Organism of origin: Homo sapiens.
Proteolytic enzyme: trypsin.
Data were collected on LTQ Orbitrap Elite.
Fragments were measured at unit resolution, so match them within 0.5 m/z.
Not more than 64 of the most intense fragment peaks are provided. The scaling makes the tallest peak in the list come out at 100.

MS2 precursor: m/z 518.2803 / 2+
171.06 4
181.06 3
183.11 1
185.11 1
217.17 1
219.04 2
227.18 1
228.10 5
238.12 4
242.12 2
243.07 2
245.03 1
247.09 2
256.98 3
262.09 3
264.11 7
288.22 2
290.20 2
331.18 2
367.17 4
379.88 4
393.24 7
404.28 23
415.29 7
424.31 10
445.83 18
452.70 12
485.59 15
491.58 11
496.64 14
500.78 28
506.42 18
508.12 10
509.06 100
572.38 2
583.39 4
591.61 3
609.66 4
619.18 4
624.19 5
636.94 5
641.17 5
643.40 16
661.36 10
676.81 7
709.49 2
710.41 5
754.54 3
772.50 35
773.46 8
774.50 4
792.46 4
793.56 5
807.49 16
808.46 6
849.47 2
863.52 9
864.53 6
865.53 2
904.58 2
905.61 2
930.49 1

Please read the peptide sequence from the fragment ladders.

The precursor ion (m/z 518.2803, charge 2+) has a neutral mass of 1034.546 Da.

The y-ion series, read from the C-terminus, with a start of 19.018 (water plus a proton):
y 181.06: +162.04 = an unassigned stretch
y 238.12: +57.06 = G
y 367.17: +129.05 = E
y 643.40: +276.23 = a gap that could be E + F, or E + M(+15.99), or L/I + Y
y 772.50: +129.10 = E
y 904.58: +132.08 = an unassigned stretch
Gap from the last y ion to MH+: 130.97 = M

b-ion series, N-terminus onward, starting at 1.007 (a proton):
b 264.11: +263.10 = an unassigned stretch
b 393.24: +129.13 = E

Together the steps give M[132.08 Da]E[276.23 Da]EG[162.04 Da], with each open stretch written as its mass.

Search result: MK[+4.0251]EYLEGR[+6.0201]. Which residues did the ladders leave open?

K[+4.0251] weighs 132.120, for the gap of 132.08.
YL weighs 276.147, for the gap of 276.23.
R[+6.0201] weighs 162.121, for the gap of 162.04.
Its calculated mass is 1034.546 Da, and the precursor gives 1034.546.

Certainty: 99%
Fragment assignments:
ion	m/z
y1	181.06
y2	238.12
y3	367.17
y5	643.40
y6	772.50
y7	904.58
y7 2+	452.70
b2	264.11
b3	393.24
y6-H2O	754.54
prec-H2O 2+	509.06
y6 isotope	773.46